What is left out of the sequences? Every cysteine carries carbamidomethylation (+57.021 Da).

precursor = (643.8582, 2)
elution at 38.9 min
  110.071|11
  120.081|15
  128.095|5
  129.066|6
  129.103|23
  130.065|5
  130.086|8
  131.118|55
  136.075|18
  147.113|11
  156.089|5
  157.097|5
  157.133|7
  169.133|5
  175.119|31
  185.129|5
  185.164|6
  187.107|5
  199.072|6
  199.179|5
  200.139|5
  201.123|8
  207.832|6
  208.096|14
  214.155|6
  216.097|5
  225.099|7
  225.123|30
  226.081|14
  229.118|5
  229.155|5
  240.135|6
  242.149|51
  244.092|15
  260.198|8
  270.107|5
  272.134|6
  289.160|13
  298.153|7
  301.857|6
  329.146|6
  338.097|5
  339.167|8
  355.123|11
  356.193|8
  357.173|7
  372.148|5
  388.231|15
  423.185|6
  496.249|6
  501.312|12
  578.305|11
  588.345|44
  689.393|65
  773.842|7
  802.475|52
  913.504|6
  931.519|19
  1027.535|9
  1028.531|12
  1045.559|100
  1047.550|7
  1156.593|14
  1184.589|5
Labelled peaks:
y1: 175.119
y2: 289.160
y3: 388.231
y4: 501.312
y5: 588.345
y6: 689.393
y7: 802.475
y8: 931.519
y9: 1045.559
b2: 242.149
b3: 356.193
y2-NH3: 272.134
y8-H2O: 913.504
y9-NH3: 1028.531
y10-NH3: 1156.593
y10-H2O++: 578.305
b2-NH3: 225.123
b3-NH3: 339.167
a2: 214.155
internal SL: 201.123
internal NE-CO: 216.097
internal NE-H2O: 226.081
internal NE: 244.092
internal NEL: 357.173
internal QNE: 372.148
Top hit: LQNELTSLVNR
Estimated confidence: 0.99
Modified residues: none | Chemical formula: C54H95N17O19 | Cleavages seen: 9 of 10 | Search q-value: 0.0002

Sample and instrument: The protease here was trypsin. Data were collected with HCD fragmentation on Q Exactive.